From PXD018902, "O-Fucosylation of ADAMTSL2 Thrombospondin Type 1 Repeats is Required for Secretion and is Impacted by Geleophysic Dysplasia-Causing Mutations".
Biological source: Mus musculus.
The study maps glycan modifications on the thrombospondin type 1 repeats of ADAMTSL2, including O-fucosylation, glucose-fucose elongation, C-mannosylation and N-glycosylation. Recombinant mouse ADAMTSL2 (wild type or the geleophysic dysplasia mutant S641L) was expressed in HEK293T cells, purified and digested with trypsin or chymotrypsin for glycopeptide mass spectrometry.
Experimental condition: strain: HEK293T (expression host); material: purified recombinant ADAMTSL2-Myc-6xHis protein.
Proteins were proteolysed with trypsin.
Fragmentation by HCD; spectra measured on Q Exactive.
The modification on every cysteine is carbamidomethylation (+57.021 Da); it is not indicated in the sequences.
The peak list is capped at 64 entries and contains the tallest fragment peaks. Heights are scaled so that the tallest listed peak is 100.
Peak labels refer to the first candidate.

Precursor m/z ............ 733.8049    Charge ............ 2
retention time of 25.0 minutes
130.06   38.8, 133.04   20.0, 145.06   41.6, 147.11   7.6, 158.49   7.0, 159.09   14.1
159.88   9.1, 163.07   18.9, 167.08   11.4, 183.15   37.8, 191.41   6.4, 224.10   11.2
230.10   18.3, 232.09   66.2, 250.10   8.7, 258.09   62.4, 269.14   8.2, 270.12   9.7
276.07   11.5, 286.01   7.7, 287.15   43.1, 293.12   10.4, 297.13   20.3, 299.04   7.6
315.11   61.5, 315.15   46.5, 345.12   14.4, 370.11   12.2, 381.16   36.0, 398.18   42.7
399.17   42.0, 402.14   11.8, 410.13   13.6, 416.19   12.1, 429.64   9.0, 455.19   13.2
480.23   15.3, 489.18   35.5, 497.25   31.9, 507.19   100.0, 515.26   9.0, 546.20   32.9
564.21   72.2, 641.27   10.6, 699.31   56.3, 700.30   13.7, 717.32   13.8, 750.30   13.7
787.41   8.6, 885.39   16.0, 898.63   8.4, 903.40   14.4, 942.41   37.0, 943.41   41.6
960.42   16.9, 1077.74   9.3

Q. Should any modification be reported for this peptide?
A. No, none to report.

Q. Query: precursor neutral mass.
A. With 1.00728 as the proton mass, (m/z − 1.00728) × 2 = 1465.595 Da.

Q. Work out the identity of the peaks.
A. C(cam) immonium 133.04, y2-18 145.06, W immonium 159.09, y2 163.07, PC-28 internal 230.10, y3-18 232.09, y3 250.10, PC internal 258.09, a2 287.15, b2-18 297.13, GPC internal 315.11, b2 315.15, PCS internal 345.12, b3-18 398.18, b3-17 399.17, GPCS internal 402.14, y4 410.13, b3 416.19, y5-18 489.18, b4-18 497.25, y5 507.19, b4 515.26, y6-18 546.20, y6 564.21, b6-18 699.31, b6 717.32, y7 750.30, b7-18 885.39, b7 903.40, b8-18 942.41, b8-18 isotope 943.41, b8 960.42

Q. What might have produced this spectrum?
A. QWTVSDWGPCSGS, 99%

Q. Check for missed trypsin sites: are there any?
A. No.